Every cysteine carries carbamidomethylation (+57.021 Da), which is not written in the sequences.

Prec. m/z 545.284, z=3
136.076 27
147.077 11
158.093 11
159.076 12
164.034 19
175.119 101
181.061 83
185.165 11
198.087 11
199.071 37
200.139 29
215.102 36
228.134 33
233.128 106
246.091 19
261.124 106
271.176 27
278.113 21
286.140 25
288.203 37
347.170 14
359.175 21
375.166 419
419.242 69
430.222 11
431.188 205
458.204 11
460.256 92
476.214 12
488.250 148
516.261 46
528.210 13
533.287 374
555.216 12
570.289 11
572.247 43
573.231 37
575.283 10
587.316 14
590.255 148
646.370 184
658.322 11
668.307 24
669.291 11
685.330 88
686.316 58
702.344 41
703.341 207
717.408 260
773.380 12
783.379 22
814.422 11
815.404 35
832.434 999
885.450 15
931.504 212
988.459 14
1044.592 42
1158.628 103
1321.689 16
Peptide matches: {"SQPYNIVDAINMLR": "firm, 99%"}
PTMs: none
Elemental formula: C71H116N20O22S
Monoisotopic mass: 1632.8294 Da
Share of listed intensity explained: 87%
Bonds covered: 11 of 13
Protein match: MKT1 protein (SMACR_02537, A0A8S8ZSS4)
Stretches of unproven order: S1-P3
Peak labels:
136.08: Y immonium
158.09: y1-NH3
175.12: y1
198.09: b2-H2O
199.07: b2-NH3
200.14: internal NI-CO
215.10: internal VD
228.13: internal NI
233.13: internal PY-CO
246.09: internal NM
261.12: internal PY
271.18: y2-NH3
278.11: internal YN
286.14: internal VDA
288.20: y2
359.18: internal INM
375.17: internal PYN
419.24: y3
458.20: b4-H2O
476.21: b4
488.25: internal PYNI
516.26: y4-NH3
533.29: y4
572.25: b5-H2O
573.23: b5-NH3
587.32: internal PYNIV
590.26: b5
646.37: y5
685.33: b6-H2O
686.32: b6-NH3
702.34: internal PYNIVD
703.34: b6
717.41: y6
814.42: y7-H2O
815.40: y7-NH3
832.43: y7
931.50: y8
1044.59: y9
1158.63: y10
1321.69: y11

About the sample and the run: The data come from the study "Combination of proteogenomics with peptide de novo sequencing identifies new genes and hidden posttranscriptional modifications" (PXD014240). Organism of origin: Sordaria macrospora. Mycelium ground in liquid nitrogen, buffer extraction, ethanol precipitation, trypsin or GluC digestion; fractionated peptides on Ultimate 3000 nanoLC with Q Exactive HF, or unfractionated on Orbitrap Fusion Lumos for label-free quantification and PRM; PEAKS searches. Recorded for this sample: strain: R19027 (wild type); genotype: wild type; genome: PRJNA391581; material: mycelium; time: 7 days; medium: BMM liquid medium; method: trypsin digestion, pH 8. The proteins had been digested by trypsin.